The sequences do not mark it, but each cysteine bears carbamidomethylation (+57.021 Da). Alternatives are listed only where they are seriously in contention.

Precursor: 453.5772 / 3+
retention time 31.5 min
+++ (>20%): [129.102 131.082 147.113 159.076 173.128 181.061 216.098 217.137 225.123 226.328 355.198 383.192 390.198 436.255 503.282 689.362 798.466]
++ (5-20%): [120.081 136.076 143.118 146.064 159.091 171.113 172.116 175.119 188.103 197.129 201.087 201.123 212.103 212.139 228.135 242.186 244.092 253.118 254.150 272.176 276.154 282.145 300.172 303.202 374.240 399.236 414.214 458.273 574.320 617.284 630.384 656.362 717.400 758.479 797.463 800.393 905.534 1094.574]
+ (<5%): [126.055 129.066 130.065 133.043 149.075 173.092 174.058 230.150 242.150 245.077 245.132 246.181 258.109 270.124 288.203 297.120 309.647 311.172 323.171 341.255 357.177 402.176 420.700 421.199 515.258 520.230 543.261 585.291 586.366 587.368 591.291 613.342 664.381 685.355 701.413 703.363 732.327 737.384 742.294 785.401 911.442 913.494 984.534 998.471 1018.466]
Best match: IKVAEDEAEAGVK (0.90)
Modifications: none | Elemental formula: C58H99N15O22 | Calculated mass: 1357.7089 Da | Precursor error: +0.6 ppm | Bond coverage: 9 of 12 | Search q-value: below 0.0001 | From protein: Amino acid transporter heavy chain SLC3A2 (Slc3a2, Q794F9) | Position in protein: 41-53 | Taxon: Rattus norvegicus | Observed mass: 1357.710 Da | Order not shown by the fragments: I1-K2, A4-D6
Peak assignments:
  129.102 y1-H2O
  147.113 y1
  242.186 b2
  246.181 y2
  303.202 y3
  341.255 b3
  374.240 y4
  503.282 y5
  574.320 y6
  656.362 b6
  685.355 y7-H2O
  703.363 y7
  785.401 b7
  1018.466 y10

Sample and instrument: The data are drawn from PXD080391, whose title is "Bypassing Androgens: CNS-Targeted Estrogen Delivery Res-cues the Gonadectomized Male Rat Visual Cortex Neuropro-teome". Taxonomy: Rattus norvegicus. Experimental condition: strain: Brown Norway; material: visual cortex; treatment: orchiectomy. Enzymatic digestion was performed using trypsin. Spectrometer: Orbitrap Exploris 480.